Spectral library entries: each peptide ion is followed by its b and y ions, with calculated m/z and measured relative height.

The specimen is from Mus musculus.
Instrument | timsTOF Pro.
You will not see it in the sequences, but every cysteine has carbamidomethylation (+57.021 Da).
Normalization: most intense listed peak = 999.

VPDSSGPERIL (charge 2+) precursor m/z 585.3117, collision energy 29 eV
m=312.155 i=801 <b3>
m=399.187 i=837 <b4>
m=486.219 i=999 <b5>
m=543.241 i=651 <b6>
m=627.382 i=662 <y5>
m=684.404 i=987 <y6>
m=769.336 i=232 <b8>
m=771.436 i=674 <y7>
m=858.468 i=523 <y8>
m=973.495 i=859 <y9>
m=1070.548 i=697 <y10>

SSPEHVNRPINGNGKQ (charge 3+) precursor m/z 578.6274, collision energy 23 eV
m=401.167 i=73 <b4>
m=454.223 i=357 <b8++>
m=538.226 i=510 <b5>
m=549.294 i=635 <y10++>
m=559.291 i=642 <b10++>
m=598.828 i=197 <y11++>
m=617.300 i=292 <y6>
m=637.294 i=160 <b6>
m=667.358 i=467 <y12++>
m=701.845 i=496 <b13++>
m=730.355 i=408 <b14++>
m=731.879 i=620 <y13++>
m=780.406 i=999 <y14++>
m=794.403 i=481 <b15++>
m=827.437 i=153 <y8>
m=907.438 i=255 <b8>

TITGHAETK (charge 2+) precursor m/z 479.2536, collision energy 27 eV
m=448.240 i=330 <y4>
m=510.267 i=178 <b5>
m=581.304 i=339 <b6>
m=585.299 i=191 <y5>
m=642.321 i=491 <y6>
m=710.347 i=39 <b7>
m=743.368 i=999 <y7>
m=811.394 i=39 <b8>
m=856.452 i=265 <y8>

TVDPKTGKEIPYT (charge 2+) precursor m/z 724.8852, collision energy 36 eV
m=316.150 i=532 <b3>
m=380.182 i=999 <y3>
m=541.298 i=350 <b5>
m=642.346 i=87 <b6>
m=699.367 i=357 <b7>
m=750.403 i=387 <y6>
m=807.425 i=663 <y7>
m=908.472 i=182 <y8>
m=956.505 i=80 <b9>
m=1036.567 i=387 <y9>
m=1069.589 i=423 <b10>

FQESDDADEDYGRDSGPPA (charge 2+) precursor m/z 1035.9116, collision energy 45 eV
m=341.182 i=999 <y4>
m=492.209 i=900 <b4>
m=543.241 i=481 <y6>
m=607.236 i=617 <b5>
m=699.342 i=111 <y7>
m=722.263 i=493 <b6>
m=756.363 i=308 <y8>
m=793.300 i=617 <b7>
m=919.427 i=284 <y9>
m=1034.454 i=308 <y10>
m=1037.369 i=358 <b9>

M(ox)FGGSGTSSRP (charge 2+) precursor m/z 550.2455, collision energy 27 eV
m=295.111 i=473 <b2>
m=352.133 i=619 <b3>
m=359.204 i=393 <y3>
m=409.154 i=360 <b4>
m=446.236 i=493 <y4>
m=496.186 i=373 <b5>
m=547.283 i=373 <y5>
m=604.305 i=699 <y6>
m=654.255 i=220 <b7>
m=691.337 i=420 <y7>
m=748.358 i=300 <y8>
m=805.380 i=999 <y9>
m=952.448 i=679 <y10>
m=984.420 i=260 <b10>

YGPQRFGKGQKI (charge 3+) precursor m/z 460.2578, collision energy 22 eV
m=445.277 i=272 <y4>
m=467.285 i=255 <y8++>
m=467.748 i=376 <b8++>
m=531.314 i=281 <y9++>
m=560.288 i=385 <b10++>
m=573.372 i=147 <y5>
m=579.841 i=891 <y10++>
m=602.305 i=285 <b5>
m=608.352 i=999 <y11++>
m=624.336 i=480 <b11++>
m=630.393 i=510 <y6>
m=777.462 i=229 <y7>
m=806.394 i=242 <b7>

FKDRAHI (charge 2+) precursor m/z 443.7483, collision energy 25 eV
m=340.198 i=273 <y3>
m=391.198 i=283 <b3>
m=496.299 i=517 <y4>
m=547.299 i=253 <b4>
m=611.326 i=999 <y5>
m=618.336 i=424 <b5>
m=739.421 i=565 <y6>
m=755.395 i=409 <b6>

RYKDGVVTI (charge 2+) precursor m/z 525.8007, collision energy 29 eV
m=320.172 i=155 <b2>
m=332.218 i=111 <y3>
m=431.286 i=22 <y4>
m=448.267 i=357 <b3>
m=488.308 i=53 <y5>
m=563.294 i=373 <b4>
m=620.315 i=231 <b5>
m=719.383 i=999 <b6>
m=731.430 i=220 <y7>
m=818.452 i=943 <b7>
m=894.493 i=133 <y8>
m=919.500 i=240 <b8>

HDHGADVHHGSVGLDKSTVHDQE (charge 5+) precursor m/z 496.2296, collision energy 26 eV
m=390.152 i=390 <b3>
m=391.146 i=381 <y3>
m=435.186 i=618 <b8++>
m=447.173 i=364 <b4>
m=503.716 i=948 <b9++>
m=518.211 i=271 <b5>
m=528.205 i=618 <y4>
m=575.742 i=474 <b11++>
m=614.794 i=102 <y11++>
m=627.273 i=804 <y5>
m=633.238 i=711 <b6>
m=653.787 i=635 <b13++>
m=707.844 i=330 <y13++>
m=710.329 i=508 <b14++>
m=728.321 i=694 <y6>
m=732.306 i=703 <b7>
m=736.355 i=999 <y14++>
m=767.843 i=813 <b15++>
m=804.884 i=550 <y15++>
m=815.353 i=347 <y7>
m=831.890 i=347 <b16++>
m=869.365 i=466 <b8>
m=943.448 i=229 <y8>
m=1006.424 i=85 <b9>

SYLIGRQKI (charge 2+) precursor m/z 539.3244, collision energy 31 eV
m=364.187 i=722 <b3>
m=477.271 i=287 <b4>
m=544.357 i=143 <y4>
m=601.378 i=999 <y5>
m=690.393 i=351 <b6>
m=714.462 i=796 <y6>
m=818.452 i=287 <b7>
m=827.546 i=574 <y7>
m=946.547 i=168 <b8>
m=990.609 i=213 <y8>

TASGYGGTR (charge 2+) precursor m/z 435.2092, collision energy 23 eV
m=390.210 i=467 <y4>
m=553.273 i=355 <y5>
m=610.294 i=999 <y6>
m=697.326 i=663 <y7>
m=768.363 i=560 <y8>

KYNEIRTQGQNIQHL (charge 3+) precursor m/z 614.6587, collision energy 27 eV
m=406.208 i=511 <b3>
m=517.275 i=710 <b8++>
m=535.251 i=122 <b4>
m=545.786 i=744 <b9++>
m=609.815 i=855 <b10++>
m=648.335 i=511 <b5>
m=654.363 i=644 <y11++>
m=666.836 i=411 <b11++>
m=718.884 i=855 <y12++>
m=723.378 i=777 <b12++>
m=775.905 i=921 <y13++>
m=787.408 i=999 <b13++>
m=809.426 i=655 <y7>
m=857.437 i=833 <y14++>